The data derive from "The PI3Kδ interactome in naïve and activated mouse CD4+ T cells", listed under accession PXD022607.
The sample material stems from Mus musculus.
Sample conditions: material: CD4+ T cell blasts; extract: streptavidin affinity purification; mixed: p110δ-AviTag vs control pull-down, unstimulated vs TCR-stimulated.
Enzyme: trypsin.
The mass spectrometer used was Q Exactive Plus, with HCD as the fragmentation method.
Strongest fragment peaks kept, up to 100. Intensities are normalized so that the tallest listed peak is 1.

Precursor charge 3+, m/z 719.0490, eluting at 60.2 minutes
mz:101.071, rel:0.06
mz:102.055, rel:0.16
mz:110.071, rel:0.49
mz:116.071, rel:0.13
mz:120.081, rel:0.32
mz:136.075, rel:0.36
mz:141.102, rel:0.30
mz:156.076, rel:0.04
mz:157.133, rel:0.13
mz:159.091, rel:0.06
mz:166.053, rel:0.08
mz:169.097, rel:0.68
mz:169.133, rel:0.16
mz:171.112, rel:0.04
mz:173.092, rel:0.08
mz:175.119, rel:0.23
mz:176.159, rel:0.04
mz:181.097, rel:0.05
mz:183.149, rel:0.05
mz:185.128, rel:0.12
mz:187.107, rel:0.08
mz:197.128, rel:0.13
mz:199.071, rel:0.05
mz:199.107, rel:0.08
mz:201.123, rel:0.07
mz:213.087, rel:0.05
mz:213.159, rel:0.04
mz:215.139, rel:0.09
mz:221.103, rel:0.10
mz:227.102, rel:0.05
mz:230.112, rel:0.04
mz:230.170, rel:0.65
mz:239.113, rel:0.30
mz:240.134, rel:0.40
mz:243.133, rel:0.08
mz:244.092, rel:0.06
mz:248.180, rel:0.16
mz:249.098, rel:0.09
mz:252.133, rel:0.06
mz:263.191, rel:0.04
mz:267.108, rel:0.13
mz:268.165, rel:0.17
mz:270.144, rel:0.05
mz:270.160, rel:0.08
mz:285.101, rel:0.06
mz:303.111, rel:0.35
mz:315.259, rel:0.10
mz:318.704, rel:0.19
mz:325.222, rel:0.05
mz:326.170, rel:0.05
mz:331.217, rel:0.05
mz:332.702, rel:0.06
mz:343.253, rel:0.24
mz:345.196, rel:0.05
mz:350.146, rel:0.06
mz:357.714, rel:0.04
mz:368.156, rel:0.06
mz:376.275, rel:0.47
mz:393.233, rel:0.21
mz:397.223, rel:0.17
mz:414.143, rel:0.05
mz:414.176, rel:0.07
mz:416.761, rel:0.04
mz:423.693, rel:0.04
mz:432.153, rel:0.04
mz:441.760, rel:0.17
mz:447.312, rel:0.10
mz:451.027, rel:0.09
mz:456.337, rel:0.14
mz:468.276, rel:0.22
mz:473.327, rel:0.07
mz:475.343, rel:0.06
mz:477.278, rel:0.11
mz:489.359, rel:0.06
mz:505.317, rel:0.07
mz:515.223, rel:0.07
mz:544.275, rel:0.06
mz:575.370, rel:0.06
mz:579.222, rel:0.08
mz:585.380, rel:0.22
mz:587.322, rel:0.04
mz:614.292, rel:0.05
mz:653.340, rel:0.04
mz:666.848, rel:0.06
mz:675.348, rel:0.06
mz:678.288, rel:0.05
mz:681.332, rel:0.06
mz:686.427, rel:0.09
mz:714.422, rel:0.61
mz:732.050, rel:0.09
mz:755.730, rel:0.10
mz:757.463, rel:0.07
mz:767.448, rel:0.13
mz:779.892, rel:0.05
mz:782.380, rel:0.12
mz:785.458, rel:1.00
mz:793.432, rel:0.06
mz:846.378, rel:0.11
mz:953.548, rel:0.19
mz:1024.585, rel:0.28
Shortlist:
  [TMT6plex]-IIEEAPAAIATPAVFEHM[Oxidation] (confidence 95%)
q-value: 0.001; From protein: Acetyl-CoA carboxylase 1 (Acaca, Q5SWU9); Residues: 386-403; Peptide ends: one end was not made by the enzyme; Order not shown by the fragments: P6-A7, I9-T11, P12-A13
Annotation:
166.053: y1 +M[Oxidation]
303.111: y2 +H
432.153: y3 +E
579.222: y4 +F
678.288: y5 +V
846.378: y7 +PA
423.693: y7^2
343.253: b1 +[TMT6plex]-I
456.337: b2 +I
585.380: b3 +E
714.422: b4 +E
785.458: b5 +A
953.548: b7 +PA
1024.585: b8 +A
239.113: y2-64
285.101: y2-18
368.156: y3-64
414.143: y3-18
515.223: y4-64
614.292: y5-64
782.380: y7-64
767.448: b5-18
315.259: a1
686.427: a4
757.463: a5
240.134: int. APA
252.133: int. ATP-18
268.165: int. PAV
270.144: int. ATP
414.176: int. FEH
544.275: int. PAVFE
681.332: int. PAVFEH
102.055: imm. E
110.071: imm. H
120.081: imm. F
230.170: whole tag